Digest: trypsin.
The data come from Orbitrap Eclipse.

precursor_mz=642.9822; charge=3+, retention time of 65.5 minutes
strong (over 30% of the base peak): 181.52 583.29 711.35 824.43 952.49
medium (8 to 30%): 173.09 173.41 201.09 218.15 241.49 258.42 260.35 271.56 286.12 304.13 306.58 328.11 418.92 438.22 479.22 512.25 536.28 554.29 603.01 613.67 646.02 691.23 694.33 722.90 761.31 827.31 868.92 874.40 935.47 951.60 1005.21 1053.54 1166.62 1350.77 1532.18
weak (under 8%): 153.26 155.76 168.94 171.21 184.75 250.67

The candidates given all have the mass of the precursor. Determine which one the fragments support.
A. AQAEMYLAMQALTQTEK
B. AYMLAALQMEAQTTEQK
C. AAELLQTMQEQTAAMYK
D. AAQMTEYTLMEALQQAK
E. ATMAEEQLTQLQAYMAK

The answer is E. Matches among the b and y ions: 0 for A, 0 for B, 2 for C, 1 for D and 12 for E.

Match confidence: 0.99
Peak labels: 173.09 b2 | 201.09 internal AE | 218.15 y2 | 286.12 b3-H2O | 304.13 b3 | 512.25 y4 | 583.29 y5 | 694.33 y6-NH3 | 711.35 y6 | 761.31 b7 | 824.43 y7 | 868.92 y15-H2O++ | 874.40 b8 | 935.47 y8-NH3 | 952.49 y8 | 1053.54 y9 | 1166.62 y10